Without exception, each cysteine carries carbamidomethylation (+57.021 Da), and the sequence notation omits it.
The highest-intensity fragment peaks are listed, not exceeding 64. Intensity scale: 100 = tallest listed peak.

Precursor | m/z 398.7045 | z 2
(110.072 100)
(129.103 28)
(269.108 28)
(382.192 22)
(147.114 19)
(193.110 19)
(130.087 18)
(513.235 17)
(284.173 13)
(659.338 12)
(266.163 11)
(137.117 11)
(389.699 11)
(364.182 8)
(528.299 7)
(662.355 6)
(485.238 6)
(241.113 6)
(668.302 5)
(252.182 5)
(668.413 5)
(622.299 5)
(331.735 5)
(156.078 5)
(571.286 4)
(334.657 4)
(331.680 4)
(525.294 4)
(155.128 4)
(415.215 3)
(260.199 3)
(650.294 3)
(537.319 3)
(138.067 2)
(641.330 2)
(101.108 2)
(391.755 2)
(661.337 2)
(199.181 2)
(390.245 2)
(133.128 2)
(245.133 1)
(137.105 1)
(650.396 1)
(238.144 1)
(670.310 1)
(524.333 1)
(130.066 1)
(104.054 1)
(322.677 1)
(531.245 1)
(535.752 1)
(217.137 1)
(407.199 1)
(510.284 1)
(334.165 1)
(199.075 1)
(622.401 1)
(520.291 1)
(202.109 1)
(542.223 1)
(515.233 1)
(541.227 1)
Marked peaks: 147.114 is y1 +K, 284.173 is y2 +H, 415.215 is y3 +M, 528.299 is y4 +I, 659.338 is y5 +M, 269.108 is b2 +HM, 382.192 is b3 +I, 513.235 is b4 +M, 650.294 is b5 +H, 129.103 is y1-H2O, 130.087 is y1-NH3, 266.163 is y2-H2O, 364.182 is b3-H2O, 241.113 is a2, 485.238 is a4, 622.299 is a5, 389.699 is prec-H2O^2, 217.137 is MI-CO internal, 245.133 is MI internal, 101.108 is immonium K, 104.054 is immonium M, 110.072 is immonium H
Match: HMIMHK
Probability: 0.98
PTMs: none; Monoisotopic mass: 795.3884 Da; Precursor mass error: +7.6 ppm; Bonds covered: 5 of 5; Residues whose order the peaks leave open: none

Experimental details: Species sampled: Homo sapiens. Experimental condition: extract: whole proteome; method: triplex SILAC (light/medium/heavy), basic reversed-phase fractionation, Q Exactive; silac mix: light DMSO, medium lenalidomide 1 uM, heavy lenalidomide 10 uM; fraction: 18. Proteins were subjected to digestion with trypsin. Fragmentation: HCD.